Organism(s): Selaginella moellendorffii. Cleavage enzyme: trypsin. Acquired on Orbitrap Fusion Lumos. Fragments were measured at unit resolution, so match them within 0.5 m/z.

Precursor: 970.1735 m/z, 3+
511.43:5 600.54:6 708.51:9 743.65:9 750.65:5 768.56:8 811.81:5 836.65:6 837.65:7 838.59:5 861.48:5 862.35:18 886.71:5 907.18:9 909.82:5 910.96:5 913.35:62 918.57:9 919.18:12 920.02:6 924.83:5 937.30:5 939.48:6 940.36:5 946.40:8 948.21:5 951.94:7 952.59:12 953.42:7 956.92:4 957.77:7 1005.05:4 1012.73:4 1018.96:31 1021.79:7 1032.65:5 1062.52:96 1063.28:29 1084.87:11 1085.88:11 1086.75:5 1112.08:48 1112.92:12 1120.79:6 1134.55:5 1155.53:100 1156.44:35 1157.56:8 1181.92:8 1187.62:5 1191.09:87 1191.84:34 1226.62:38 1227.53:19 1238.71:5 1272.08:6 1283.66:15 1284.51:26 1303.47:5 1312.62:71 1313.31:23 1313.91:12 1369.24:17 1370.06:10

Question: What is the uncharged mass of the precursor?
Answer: The neutral mass is 2907.499 Da, from (m/z − 1.00728) × 3.

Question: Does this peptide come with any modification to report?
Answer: No modifications to list.

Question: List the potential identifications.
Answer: TALGDAASVSSLLTTTEAVVYDLPKEEK - near certain

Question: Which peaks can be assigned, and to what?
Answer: 743.65 [y6], 1120.79 [y9 +VYD], 862.35 [y15++], 918.57 [y16++ +L], 1018.96 [y18++ +SL], 1062.52 [y19++ +S], 708.51 [y19+++], 1112.08 [y20++ +V], 1155.53 [y21++ +S], 1191.09 [y22++ +A], 1226.62 [y23++ +A], 1283.66 [y24++ +D], 1312.62 [y25++ +G]

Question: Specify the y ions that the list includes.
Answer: y6, y9, y15, y16, y18, y19, y20, y21, y22, y23, y24 and y25.

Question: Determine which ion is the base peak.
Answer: m/z 1155.53 is labelled y21++, which refers to the last 21 residues (SVSSLLTTTEAVVYDLPKEEK), charge 2+.

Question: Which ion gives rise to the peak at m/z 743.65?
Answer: mz=743.65; ion=y6; description=the last 6 residues (LPKEEK), charge 1+